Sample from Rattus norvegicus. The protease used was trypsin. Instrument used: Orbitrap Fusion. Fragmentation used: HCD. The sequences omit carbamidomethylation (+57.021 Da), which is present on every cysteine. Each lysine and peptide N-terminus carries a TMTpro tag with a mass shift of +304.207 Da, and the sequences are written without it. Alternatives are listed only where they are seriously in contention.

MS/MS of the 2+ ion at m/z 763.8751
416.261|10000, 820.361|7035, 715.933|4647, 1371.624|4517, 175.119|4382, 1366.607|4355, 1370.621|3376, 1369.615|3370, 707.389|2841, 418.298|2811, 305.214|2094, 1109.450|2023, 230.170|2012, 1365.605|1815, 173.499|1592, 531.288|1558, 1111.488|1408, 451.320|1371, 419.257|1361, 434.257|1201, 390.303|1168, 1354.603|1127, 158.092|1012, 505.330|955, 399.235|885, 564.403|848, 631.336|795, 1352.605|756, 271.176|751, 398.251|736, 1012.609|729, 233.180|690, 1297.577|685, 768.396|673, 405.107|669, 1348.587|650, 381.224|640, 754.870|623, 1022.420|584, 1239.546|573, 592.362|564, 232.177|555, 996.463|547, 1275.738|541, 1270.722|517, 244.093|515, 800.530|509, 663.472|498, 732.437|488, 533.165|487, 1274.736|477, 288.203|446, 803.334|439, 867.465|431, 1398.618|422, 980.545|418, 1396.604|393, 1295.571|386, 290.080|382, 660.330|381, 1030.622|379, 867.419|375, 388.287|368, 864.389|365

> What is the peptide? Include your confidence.
LSSDCEDQIR 99%

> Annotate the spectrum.
175.12  y1
288.20  y2
416.26  y3
531.29  y4
660.33  y5
820.36  y6
1022.42  y8
1109.45  y9
418.30  b1
505.33  b2
592.36  b3
707.39  b4
867.42  b5
996.46  b6
1111.49  b7
1239.55  b8
158.09  y1-NH3
271.18  y2-NH3
398.25  y3-H2O
399.24  y3-NH3
803.33  y6-NH3
390.30  a1
754.87  precursor-H2O++
244.09  internal DQ
290.08  internal CE
405.11  internal DCE
533.17  internal CEDQ
305.21  intact tag

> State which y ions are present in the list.
y1, y2, y3, y4, y5, y6, y8 and y9.